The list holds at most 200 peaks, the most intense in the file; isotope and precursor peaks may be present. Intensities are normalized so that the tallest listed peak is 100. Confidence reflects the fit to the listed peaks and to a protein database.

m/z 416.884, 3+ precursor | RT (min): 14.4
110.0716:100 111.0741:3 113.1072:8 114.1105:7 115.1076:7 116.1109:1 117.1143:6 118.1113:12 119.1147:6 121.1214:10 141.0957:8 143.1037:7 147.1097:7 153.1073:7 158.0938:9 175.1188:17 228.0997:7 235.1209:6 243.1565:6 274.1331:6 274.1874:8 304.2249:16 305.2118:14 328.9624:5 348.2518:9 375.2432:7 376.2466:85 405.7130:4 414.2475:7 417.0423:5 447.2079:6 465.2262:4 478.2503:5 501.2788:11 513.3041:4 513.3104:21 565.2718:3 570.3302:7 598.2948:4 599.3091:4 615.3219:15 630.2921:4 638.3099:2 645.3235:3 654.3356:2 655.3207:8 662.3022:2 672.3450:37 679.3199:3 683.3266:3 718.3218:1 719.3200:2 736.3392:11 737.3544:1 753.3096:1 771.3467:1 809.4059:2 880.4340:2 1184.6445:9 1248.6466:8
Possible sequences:
  (+304.21)-AHGNSGM(+15.99)VR - very high
Modifications: an iTRAQ 8-plex tag on the N-terminus and oxidation on M7; Calculated mass: 1247.6348 Da; Intensity explained: 76%; Cleavages seen: 7 of 8; Protein match: Large ribosomal subunit protein eL33 (RPL35A, P18077); Residues: 77-85; Taxon: Homo sapiens; Measured neutral mass: 1247.630 Da
Annotated peaks:
110.0716,imm H
111.0741,imm H isotope
113.1072,reporter
114.1105,reporter
115.1076,reporter
116.1109,reporter
117.1143,reporter
118.1113,reporter
119.1147,reporter
121.1214,reporter
158.0938,y1-NH3
175.1188,y1
274.1331,y5-H2O++
274.1874,y2
305.2118,whole tag
348.2518,a1
376.2466,b1
405.7130,b6-H2O++
414.2475,y4-CH4SO
478.2503,y4
501.2788,y5-CH4SO
513.3104,b2
565.2718,y5
570.3302,b3
615.3219,y6-CH4SO
662.3022,y6-NH3
672.3450,y7-CH4SO
679.3199,y6
718.3218,y7-H2O
719.3200,y7-NH3
736.3392,y7
809.4059,y8-CH4SO
1248.6466,p

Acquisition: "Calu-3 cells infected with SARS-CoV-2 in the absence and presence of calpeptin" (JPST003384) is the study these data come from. The sample was sourced from Homo sapiens. The sample: strain: Calu-3; material: cells. Digestion: trypsin. MS/MS acquired on TripleTOF 5600.